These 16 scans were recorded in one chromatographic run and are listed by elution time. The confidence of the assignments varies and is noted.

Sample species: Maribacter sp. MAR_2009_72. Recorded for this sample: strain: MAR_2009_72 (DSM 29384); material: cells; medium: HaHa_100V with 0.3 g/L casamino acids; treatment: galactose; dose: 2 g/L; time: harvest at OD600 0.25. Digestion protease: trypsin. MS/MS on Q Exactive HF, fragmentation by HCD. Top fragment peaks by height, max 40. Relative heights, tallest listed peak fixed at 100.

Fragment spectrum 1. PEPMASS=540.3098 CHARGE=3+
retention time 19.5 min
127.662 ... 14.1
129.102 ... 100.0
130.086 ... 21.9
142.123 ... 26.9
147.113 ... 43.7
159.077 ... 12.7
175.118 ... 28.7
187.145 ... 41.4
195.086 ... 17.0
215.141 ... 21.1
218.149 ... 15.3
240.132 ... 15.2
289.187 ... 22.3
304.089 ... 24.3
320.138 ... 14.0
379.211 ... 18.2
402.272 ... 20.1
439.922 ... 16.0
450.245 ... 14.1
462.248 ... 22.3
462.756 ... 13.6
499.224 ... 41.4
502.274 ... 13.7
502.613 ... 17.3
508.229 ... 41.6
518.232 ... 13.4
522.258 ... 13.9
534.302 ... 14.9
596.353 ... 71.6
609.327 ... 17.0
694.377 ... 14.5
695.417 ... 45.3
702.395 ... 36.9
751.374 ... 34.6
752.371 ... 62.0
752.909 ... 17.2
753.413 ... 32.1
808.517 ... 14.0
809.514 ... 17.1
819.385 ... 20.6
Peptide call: LTSHDKQLVGHIAAK with an M+1 precursor
Probability correct: 99%
Other candidates: none in contention
Peaks accounted for:
mz,ion
129.10,y1-H2O
130.09,y1-NH3
147.11,y1
187.15,a2
215.14,b2
218.15,y2
289.19,y3
379.21,GHIA internal
402.27,y4
462.25,b8²⁺
534.30,precursor-NH3³⁺
596.35,y6
695.42,y7
702.40,y13²⁺
752.91,y14²⁺
753.41,y14²⁺ M+1
808.52,y8
809.51,y8 M+1

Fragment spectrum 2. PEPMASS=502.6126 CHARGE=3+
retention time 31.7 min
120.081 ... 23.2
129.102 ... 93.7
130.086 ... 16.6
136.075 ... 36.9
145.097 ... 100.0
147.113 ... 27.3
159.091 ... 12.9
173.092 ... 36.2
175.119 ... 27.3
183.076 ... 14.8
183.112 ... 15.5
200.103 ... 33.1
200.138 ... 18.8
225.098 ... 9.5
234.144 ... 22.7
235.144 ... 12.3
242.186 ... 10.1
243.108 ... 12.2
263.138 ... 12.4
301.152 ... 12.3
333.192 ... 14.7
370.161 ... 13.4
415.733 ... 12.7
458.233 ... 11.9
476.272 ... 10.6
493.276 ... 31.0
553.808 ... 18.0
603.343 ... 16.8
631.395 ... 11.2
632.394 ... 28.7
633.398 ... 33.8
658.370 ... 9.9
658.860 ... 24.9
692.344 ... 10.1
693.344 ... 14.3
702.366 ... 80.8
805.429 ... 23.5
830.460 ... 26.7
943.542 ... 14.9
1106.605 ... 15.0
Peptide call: TAQVYLKPEE[Methyl]VSK
Probability correct: 85%
Other candidates: none in contention
Peaks accounted for:
mz,ion
129.10,y1-H2O
130.09,y1-NH3
136.08,Imm-Y
145.10,a2
147.11,y1
173.09,b2
200.10,AQ internal
234.14,y2
235.14,VY-CO internal
242.19,LK internal
263.14,VY internal
301.15,b3
370.16,PEE[Methyl] internal
415.73,y7²⁺
476.27,y4
553.81,y9²⁺
603.34,y10²⁺
658.37,y11-H2O²⁺
658.86,y11-NH3²⁺
702.37,y6
830.46,y7
943.54,y8
1106.61,y9

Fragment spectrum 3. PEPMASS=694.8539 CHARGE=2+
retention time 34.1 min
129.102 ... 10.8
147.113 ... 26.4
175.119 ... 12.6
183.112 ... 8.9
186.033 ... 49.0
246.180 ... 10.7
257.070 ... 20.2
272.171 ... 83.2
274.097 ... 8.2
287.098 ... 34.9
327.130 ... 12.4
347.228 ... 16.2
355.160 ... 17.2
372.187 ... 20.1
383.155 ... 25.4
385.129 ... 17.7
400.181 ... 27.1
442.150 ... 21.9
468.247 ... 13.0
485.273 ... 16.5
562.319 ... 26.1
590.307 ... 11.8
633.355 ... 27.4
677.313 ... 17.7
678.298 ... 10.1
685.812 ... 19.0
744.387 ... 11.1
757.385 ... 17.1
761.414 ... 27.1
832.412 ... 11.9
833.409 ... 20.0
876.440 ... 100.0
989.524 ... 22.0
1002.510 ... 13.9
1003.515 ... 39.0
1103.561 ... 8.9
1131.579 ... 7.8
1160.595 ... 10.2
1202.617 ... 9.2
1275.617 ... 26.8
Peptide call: IN[Deamidated]GNIDQASQTVK
Probability correct: 99%
Other candidates: none in contention
Peaks accounted for:
mz,ion
129.10,y1-H2O
147.11,y1
246.18,y2
287.10,N[Deamidated]GN internal
347.23,y3
372.19,a4
383.16,b4-NH3
400.18,b4
562.32,y5
633.36,y6
744.39,y7-NH3
761.41,y7
876.44,y8
989.52,y9
1103.56,y10
1160.60,y11
1275.62,y12

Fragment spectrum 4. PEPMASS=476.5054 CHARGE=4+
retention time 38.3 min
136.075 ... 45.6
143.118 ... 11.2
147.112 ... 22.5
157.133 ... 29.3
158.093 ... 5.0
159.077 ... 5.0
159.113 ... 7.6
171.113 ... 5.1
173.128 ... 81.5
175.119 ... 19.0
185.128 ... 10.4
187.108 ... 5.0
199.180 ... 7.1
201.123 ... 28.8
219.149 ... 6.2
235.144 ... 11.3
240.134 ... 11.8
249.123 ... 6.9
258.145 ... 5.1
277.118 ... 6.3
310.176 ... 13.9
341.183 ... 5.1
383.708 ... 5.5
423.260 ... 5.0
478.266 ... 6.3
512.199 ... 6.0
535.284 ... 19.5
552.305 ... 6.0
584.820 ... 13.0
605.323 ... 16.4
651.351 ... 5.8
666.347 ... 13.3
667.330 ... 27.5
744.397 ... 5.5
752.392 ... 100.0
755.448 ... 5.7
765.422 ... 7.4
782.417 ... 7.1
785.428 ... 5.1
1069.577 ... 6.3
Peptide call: ALETGVYVNAEHKLTEK with an M+1 precursor
Probability correct: 99%
Other candidates: none in contention
Peaks accounted for:
mz,ion
136.08,Imm-Y
147.11,y1
157.13,a2
185.13,b2
258.15,y2-H2O
478.27,y8²⁺
535.28,y9²⁺
584.82,y10²⁺
666.35,y11²⁺
744.40,y13²⁺
755.45,y6
1069.58,y9

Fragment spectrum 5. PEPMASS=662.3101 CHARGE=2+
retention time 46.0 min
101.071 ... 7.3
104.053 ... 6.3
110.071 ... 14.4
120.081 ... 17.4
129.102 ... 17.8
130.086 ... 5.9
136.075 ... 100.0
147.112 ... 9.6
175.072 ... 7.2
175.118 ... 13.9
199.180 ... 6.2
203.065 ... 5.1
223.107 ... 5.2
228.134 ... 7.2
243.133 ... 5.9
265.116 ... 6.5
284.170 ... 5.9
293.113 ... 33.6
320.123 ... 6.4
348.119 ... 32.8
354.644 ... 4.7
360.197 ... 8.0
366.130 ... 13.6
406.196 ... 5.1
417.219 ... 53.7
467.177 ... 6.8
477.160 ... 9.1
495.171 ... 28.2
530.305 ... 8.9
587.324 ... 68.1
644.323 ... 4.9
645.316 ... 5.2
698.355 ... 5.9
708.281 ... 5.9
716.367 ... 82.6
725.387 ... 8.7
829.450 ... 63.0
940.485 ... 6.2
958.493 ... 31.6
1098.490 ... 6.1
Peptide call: unassigned

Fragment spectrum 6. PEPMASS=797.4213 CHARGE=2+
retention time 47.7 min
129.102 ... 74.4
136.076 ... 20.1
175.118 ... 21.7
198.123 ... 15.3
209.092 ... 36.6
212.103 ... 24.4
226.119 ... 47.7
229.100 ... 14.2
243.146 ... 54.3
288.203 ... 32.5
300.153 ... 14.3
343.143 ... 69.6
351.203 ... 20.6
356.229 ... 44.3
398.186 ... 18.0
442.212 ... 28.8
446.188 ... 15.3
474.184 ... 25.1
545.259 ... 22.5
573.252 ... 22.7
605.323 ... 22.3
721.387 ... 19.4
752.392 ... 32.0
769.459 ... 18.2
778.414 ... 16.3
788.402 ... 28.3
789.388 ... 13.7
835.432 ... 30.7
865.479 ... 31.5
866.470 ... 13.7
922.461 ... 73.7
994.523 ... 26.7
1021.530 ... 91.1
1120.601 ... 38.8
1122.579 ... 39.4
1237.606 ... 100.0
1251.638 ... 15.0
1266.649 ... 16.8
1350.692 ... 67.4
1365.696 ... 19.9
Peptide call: NKIDQELFSTEIR with an M+1 precursor
Probability correct: 99%
Other candidates: none in contention
Peaks accounted for:
mz,ion
175.12,y1
226.12,b2-NH3
243.15,b2
288.20,y2
356.23,b3
605.32,y5
752.39,y6
788.40,precursor-NH3²⁺
865.48,y7
994.52,y8
1122.58,y9
1237.61,y10
1350.69,y11

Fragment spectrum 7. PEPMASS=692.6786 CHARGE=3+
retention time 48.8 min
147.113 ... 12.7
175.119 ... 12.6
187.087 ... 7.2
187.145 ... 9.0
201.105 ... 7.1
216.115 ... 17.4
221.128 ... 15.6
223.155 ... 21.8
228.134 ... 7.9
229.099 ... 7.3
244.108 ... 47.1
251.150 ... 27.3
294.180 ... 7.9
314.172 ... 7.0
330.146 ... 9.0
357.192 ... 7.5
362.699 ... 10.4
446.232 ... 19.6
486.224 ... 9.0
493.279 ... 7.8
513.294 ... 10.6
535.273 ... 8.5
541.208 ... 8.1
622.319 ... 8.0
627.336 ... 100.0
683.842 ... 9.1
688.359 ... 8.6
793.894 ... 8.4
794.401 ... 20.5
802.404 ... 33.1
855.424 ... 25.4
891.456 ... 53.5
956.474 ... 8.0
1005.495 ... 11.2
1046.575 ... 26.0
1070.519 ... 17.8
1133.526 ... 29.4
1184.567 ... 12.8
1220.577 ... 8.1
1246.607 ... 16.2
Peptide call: RGWLNPMTDNPTAQ[Deamidated]QAFK
Probability correct: 85%
Other candidates: none in contention
Peaks accounted for:
mz,ion
147.11,y1
201.11,PM-CO internal
216.12,GW-CO internal
228.13,LN internal
229.10,PM internal
244.11,GW internal
294.18,y2
314.17,b5²⁺
330.15,PMT internal
357.19,GWL internal
362.70,b6²⁺
446.23,y8²⁺
493.28,y4
513.29,b4
622.32,y5
627.34,b5
794.40,y7
855.42,b7
891.46,y8
956.47,b8
1005.50,y9

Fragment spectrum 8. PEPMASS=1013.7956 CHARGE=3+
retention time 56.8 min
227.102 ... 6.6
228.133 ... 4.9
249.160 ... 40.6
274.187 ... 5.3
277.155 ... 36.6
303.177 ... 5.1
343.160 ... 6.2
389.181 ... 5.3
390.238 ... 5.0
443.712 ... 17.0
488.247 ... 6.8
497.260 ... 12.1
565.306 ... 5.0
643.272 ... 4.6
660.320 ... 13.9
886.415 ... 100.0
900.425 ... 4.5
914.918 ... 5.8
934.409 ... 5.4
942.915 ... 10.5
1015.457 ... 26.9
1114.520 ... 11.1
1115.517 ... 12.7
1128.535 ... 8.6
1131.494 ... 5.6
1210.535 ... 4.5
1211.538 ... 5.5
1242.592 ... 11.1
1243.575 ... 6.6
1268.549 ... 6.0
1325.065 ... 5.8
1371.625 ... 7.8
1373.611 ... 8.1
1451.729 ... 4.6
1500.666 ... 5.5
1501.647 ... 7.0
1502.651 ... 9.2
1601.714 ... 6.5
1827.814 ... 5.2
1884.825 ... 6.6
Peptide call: LYLNDGTTEFGPETEENLEPEYGHQR with an M+1 precursor
Probability correct: 99%
Other candidates: none in contention
Peaks accounted for:
mz,ion
227.10,PE internal
228.13,LN internal
249.16,a2
277.16,b2
303.18,y2
343.16,LND internal
390.24,b3
443.71,y7²⁺
497.26,y4
660.32,y5
886.42,y7
934.41,y16-NH3²⁺
942.92,y16²⁺
1015.46,y8
1128.54,y9
1131.49,y19²⁺
1210.54,y21²⁺
1242.59,y10
1325.07,y23²⁺
1371.63,y11
1500.67,y12
1601.71,y13
1827.81,y15
1884.83,y16

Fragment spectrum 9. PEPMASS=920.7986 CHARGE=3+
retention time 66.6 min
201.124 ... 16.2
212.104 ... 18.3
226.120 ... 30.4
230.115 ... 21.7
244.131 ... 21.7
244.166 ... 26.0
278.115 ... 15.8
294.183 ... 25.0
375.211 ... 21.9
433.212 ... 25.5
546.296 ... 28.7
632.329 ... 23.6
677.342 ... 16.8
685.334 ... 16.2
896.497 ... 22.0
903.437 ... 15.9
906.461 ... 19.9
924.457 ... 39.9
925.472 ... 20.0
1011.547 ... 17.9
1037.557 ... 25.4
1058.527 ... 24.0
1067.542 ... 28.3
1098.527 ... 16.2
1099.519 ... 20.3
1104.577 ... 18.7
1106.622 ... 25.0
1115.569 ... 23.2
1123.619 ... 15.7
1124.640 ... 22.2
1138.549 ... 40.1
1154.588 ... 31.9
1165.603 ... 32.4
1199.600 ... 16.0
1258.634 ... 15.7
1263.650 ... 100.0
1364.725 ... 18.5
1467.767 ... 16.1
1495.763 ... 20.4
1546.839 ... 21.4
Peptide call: DKTSVISFNIEHIHPYDMGSILDK with an M+1 precursor
Probability correct: 60%
Other candidates: none in contention
Peaks accounted for:
mz,ion
226.12,b2-H2O
244.13,b2
677.34,b12-H2O²⁺
1058.53,y18²⁺
1138.55,y10
1199.60,y21-NH3²⁺
1258.63,y22²⁺
1467.77,b13-NH3

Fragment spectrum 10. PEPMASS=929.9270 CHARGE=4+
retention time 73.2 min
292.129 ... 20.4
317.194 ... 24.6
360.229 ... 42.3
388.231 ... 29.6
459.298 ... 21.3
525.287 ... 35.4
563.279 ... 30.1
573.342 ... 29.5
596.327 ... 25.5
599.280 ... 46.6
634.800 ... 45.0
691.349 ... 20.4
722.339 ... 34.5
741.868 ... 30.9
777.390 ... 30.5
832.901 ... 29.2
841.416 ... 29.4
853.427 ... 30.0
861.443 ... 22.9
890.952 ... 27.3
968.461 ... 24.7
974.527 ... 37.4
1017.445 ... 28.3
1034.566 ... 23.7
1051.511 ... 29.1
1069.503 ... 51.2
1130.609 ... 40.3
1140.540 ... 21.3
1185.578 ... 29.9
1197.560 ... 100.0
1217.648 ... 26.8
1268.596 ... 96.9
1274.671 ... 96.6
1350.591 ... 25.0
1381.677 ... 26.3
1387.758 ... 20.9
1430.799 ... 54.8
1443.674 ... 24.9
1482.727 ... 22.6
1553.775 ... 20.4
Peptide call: AWKDDNTWFGEYTGTYVQATLAGATDEQAHAAAR with an M+1 precursor
Probability correct: 95%
Other candidates: none in contention
Peaks accounted for:
mz,ion
317.19,y3
388.23,y4
525.29,y5
596.33,y6
599.28,y12²⁺
634.80,y13²⁺
691.35,y14²⁺
741.87,y15²⁺
777.39,y16²⁺
832.90,y17-NH3²⁺
841.42,y17²⁺
853.43,y8
890.95,y18²⁺
968.46,y9
1017.45,b8
1051.51,y21²⁺
1069.50,y10
1140.54,y11
1197.56,y12
1268.60,y13
1350.59,b11
1381.68,y14
1482.73,y15
1553.78,y16

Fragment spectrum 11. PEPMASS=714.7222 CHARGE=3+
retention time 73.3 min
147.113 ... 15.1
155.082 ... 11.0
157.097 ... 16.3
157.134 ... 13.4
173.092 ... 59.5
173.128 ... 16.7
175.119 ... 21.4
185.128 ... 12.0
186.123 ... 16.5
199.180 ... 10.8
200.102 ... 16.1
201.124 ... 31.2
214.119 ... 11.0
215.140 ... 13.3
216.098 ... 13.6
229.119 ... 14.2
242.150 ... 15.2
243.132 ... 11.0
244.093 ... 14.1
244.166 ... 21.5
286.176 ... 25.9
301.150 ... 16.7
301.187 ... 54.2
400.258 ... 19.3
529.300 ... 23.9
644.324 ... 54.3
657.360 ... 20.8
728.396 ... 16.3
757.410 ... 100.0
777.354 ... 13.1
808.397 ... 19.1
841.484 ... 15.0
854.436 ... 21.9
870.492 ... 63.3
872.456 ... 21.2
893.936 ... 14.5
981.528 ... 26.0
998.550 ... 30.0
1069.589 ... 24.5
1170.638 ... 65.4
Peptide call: TALANSVNTVTAQLIDEVGPK with an M+1 precursor
Probability correct: 99%
Other candidates: none in contention
Peaks accounted for:
mz,ion
147.11,y1
155.08,b2-H2O
157.10,VG internal
157.13,AL-CO internal
173.09,b2
173.13,TV-CO internal
185.13,AL internal
186.12,VN-CO internal
200.10,AQ internal
201.12,TV internal
214.12,VN internal
216.10,NT internal
229.12,ID internal
242.15,QL internal
244.17,y2
286.18,b3
301.15,NSV internal
301.19,y3
400.26,y4
529.30,y5
644.32,y6
657.36,b7
757.41,y7
854.44,b9-H2O
870.49,y8
872.46,b9
981.53,y9-NH3
998.55,y9
1069.59,y10
1170.64,y11

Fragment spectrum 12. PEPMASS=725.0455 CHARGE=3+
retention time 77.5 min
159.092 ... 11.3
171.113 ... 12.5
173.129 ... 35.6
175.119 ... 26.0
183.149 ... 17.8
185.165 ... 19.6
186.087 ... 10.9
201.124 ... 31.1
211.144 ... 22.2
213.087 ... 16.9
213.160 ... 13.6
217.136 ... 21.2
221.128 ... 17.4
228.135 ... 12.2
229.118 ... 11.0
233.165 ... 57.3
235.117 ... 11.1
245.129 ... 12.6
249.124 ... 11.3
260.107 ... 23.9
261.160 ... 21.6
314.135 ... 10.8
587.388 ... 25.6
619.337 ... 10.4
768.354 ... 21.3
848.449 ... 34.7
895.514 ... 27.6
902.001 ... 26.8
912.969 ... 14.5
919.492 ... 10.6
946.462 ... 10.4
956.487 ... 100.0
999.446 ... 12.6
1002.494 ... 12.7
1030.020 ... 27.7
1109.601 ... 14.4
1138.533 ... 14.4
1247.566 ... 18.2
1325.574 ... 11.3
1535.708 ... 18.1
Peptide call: IFSEGMERLPFYDLVISR with an M+1 precursor
Probability correct: 90%
Other candidates: none in contention
Peaks accounted for:
mz,ion
175.12,y1
233.17,a2
261.16,b2
587.39,y5
848.45,y14²⁺
912.97,y15²⁺
956.49,y16²⁺
1030.02,y17²⁺
1109.60,y9

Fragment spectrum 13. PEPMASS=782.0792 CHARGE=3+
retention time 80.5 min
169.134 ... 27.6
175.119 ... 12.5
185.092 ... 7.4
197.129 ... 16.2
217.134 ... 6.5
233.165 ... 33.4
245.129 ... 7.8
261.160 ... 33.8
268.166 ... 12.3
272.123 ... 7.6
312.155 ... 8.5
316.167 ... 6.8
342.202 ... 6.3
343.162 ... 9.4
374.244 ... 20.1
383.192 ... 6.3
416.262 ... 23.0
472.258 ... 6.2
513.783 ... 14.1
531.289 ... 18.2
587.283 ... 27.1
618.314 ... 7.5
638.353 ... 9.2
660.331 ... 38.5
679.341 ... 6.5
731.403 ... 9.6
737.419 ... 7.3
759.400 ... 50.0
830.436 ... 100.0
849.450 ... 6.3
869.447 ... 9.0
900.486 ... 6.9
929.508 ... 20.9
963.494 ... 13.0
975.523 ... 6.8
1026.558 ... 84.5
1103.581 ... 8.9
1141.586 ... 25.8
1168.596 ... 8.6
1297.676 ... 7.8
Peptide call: FILLDEPFAGVDPVAVEDIQR with an M+1 precursor
Probability correct: 99%
Other candidates: none in contention
Peaks accounted for:
mz,ion
169.13,PV-CO internal
175.12,y1
197.13,PV internal
217.13,PF-CO internal
233.17,a2
245.13,PF internal
261.16,b2
268.17,PVA internal
272.12,GVD internal
312.16,VDP internal
316.17,PFA internal
342.20,LLD internal
343.16,AGVD internal
374.24,b3
383.19,DPVA internal
416.26,y3
472.26,PFAGV internal
513.78,y9²⁺
531.29,y4
587.28,PFAGVD internal
660.33,y5
731.40,b6
759.40,y6
830.44,y7
929.51,y8
975.52,b8
1026.56,y9
1103.58,b10
1141.59,y10
1297.68,y12

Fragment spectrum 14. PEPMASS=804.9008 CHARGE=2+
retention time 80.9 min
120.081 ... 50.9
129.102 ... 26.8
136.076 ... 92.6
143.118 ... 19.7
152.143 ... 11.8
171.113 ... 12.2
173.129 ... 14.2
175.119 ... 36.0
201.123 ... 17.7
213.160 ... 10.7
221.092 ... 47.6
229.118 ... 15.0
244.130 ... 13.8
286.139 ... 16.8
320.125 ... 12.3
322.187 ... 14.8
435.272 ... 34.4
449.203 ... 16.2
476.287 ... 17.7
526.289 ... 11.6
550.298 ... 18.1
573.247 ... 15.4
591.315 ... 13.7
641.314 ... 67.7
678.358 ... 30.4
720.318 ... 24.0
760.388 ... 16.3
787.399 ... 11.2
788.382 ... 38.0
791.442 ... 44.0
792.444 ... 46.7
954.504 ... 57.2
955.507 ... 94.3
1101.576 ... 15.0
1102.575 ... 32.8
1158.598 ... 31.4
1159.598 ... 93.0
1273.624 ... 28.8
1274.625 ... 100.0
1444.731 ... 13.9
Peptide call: YGIDGFYLQDLFR with an M+2 precursor
Probability correct: 99%
Other candidates: none in contention
Peaks accounted for:
mz,ion
120.08,Imm-F
136.08,Imm-Y
143.12,GI-CO internal
171.11,GI internal
175.12,y1
201.12,ID-CO internal
221.09,b2
229.12,ID internal
286.14,GID internal
320.13,DGF internal
322.19,y2
435.27,y3
449.20,b4
550.30,y4
678.36,y5
791.44,y6
792.44,y6 M+1
954.50,y7
955.51,y7 M+1
1101.58,y8
1102.58,y8 M+1
1158.60,y9
1159.60,y9 M+1
1273.62,y10
1274.63,y10 M+1

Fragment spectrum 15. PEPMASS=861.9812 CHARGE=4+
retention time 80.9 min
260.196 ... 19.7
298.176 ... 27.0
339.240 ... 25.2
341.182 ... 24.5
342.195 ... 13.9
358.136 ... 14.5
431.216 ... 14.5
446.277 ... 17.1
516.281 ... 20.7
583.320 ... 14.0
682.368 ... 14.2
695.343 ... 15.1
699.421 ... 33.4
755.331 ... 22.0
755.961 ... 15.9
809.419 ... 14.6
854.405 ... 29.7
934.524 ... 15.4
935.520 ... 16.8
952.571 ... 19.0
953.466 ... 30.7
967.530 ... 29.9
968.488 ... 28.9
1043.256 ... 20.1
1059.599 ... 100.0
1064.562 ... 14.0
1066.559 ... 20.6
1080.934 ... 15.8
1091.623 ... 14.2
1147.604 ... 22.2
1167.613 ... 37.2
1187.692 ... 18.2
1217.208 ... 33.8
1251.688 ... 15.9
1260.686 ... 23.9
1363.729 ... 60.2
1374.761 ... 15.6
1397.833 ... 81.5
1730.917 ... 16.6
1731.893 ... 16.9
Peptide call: TTIDLLTDHPLELINNELPLKPFQQLWIK with an M+2 precursor
Probability correct: 90%
Other candidates: none in contention
Peaks accounted for:
mz,ion
260.20,y2
298.18,b3-H2O
339.24,PLK internal
358.14,NNE internal
431.22,b4
446.28,y3
699.42,y11²⁺
755.96,y12²⁺
934.52,y15²⁺
1043.26,y26³⁺
1059.60,y8
1080.93,y27³⁺
1187.69,y9
1217.21,y20²⁺
1397.83,y11

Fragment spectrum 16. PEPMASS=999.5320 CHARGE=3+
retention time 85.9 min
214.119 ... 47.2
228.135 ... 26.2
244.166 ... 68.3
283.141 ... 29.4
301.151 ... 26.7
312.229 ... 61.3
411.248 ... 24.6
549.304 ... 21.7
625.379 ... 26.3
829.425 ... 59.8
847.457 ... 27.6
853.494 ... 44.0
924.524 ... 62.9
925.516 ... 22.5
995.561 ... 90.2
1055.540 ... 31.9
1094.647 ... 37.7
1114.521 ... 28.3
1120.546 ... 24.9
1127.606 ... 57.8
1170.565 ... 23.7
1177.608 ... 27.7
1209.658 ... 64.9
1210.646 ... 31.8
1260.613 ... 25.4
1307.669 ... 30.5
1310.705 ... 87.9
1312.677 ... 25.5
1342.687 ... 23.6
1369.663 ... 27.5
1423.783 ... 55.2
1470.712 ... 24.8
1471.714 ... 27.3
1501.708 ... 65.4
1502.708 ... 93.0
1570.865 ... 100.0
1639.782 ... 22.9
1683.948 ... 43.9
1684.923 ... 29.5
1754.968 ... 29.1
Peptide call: VVIAGGGDSALDWAIFLTDVAAEVTLVHR with an M+1 precursor
Probability correct: 99%
Other candidates: none in contention
Peaks accounted for:
mz,ion
312.23,b3
411.25,y3
625.38,y5
853.49,y7
924.52,y8
995.56,y9
1055.54,b12
1094.65,y10
1209.66,y11
1310.71,y12
1342.69,y26²⁺
1423.78,y13
1570.87,y14
1683.95,y15
1754.97,y16